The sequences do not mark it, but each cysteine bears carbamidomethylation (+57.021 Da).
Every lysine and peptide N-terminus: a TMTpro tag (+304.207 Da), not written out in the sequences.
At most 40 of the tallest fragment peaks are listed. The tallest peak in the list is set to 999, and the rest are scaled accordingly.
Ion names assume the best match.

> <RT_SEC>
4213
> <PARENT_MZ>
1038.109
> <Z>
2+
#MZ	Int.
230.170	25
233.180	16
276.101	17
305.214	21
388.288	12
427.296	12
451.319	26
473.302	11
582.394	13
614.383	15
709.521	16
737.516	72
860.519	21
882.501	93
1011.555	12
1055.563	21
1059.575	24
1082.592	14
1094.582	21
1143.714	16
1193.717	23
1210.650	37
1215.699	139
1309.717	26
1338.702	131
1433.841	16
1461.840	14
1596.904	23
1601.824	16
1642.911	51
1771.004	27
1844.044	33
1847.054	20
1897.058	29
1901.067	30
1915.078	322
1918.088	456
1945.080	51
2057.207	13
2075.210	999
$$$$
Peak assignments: 451.32 [y1]; 614.38 [y2]; 860.52 [y4]; 1094.58 [y6]; 1338.70 [y8]; 737.52 [b1]; 1215.70 [b5]; 1461.84 [b7]; 709.52 [a1]; 1433.84 [a7]; 2075.21 [p]; 305.21 [tag ion]
ID: KPFPDFVYK with a sodium ion in place of a proton (+21.982 Da) (unlocalised)
Estimated probability: 90%
Protein: Dihydropyrimidinase-related protein 2 (Dpysl2, P47942) | Protein positions: 472-480 | Measured neutral mass: 2074.203 Da

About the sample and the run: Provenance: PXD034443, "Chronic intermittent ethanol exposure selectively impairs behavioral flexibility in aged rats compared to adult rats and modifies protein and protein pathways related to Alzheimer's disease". The sample was prepared from Rattus norvegicus. Sample details: material: hippocampus; time: aged (70 weeks old at start); tmt mix: ethanol gavage and water gavage rats; fraction: 19. Protease for the digest: trypsin. The data come from Q Exactive HF.